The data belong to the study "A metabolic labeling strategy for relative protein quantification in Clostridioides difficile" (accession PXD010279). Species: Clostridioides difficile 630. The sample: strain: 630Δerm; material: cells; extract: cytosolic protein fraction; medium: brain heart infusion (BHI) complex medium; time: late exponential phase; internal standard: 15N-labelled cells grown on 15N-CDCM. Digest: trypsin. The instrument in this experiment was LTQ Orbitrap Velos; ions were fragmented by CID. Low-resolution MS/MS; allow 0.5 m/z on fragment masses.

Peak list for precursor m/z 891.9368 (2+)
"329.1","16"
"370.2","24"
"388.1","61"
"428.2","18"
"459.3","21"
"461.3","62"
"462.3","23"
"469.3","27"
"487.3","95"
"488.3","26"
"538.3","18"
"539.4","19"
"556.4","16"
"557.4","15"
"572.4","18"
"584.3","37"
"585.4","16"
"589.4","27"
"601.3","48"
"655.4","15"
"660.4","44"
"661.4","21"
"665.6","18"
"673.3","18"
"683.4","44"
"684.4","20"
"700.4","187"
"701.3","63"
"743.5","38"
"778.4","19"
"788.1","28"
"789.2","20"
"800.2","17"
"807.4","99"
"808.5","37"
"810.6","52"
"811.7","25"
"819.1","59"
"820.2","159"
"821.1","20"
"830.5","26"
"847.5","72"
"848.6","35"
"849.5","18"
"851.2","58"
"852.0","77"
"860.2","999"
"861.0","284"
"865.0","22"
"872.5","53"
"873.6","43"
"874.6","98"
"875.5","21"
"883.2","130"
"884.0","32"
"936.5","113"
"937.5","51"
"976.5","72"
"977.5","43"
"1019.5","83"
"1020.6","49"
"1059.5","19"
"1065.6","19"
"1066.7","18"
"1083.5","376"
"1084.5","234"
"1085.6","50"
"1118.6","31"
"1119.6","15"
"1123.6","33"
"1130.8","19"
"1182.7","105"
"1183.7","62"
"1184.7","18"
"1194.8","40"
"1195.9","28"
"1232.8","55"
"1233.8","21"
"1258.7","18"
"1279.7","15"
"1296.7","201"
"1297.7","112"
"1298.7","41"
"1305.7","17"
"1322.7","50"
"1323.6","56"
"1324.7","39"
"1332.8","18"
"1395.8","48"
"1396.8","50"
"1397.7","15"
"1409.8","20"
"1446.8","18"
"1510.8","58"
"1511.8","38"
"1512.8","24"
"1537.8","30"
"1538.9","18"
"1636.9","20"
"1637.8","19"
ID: SGKDVNVFEM[+15.9949]AQSQVK (prob. 99%)
PTMs: oxidation on M10; Calculated monoisotopic mass: 1781.8618 Da; Mass error: -1.5 ppm; Bond coverage: 13 of 15; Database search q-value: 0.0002; Precursor neutral mass: 1781.859 Da; Order taken from the database: S1-G2, S13-Q14
Peak assignments: 1083.5 is y(9), 1084.5 is y(9) isotope, 1296.7 is y(11), 700.4 is b(7), 820.2 is y(14)++, 883.2 is precursor-H2O++, 936.5 is y(8), 1297.7 is y(11) isotope, 1182.7 is y(10), 807.4 is y(7), 487.3 is b(5), 976.5 is b(9), 847.5 is b(8), 701.3 is b(7) isotope, 461.3 is y(4), 1183.7 is y(10) isotope, 388.1 is b(4), 1510.8 is y(13), 937.5 is y(8) isotope, 1322.7 is b(12), 1396.8 is y(12) isotope, 1395.8 is y(12), 601.3 is b(6), 683.4 is b(7)-NH3, 660.4 is y(6), 977.5 is b(9) isotope, 1511.8 is y(13) isotope, 584.3 is b(6)-NH3, 808.5 is y(7) isotope, 1123.6 is b(10), 1537.8 is b(14), 589.4 is y(5), 469.3 is b(5)-H2O, 830.5 is b(8)-NH3, 488.3 is b(5) isotope, 370.2 is b(4)-H2O, 462.3 is y(4) isotope, 459.3 is a(5), 661.4 is y(6) isotope, 1636.9 is b(15), 684.4 is b(7)-NH3 isotope, 1637.8 is b(15) isotope, 1538.9 is b(14) isotope, 585.4 is b(6)-NH3 isotope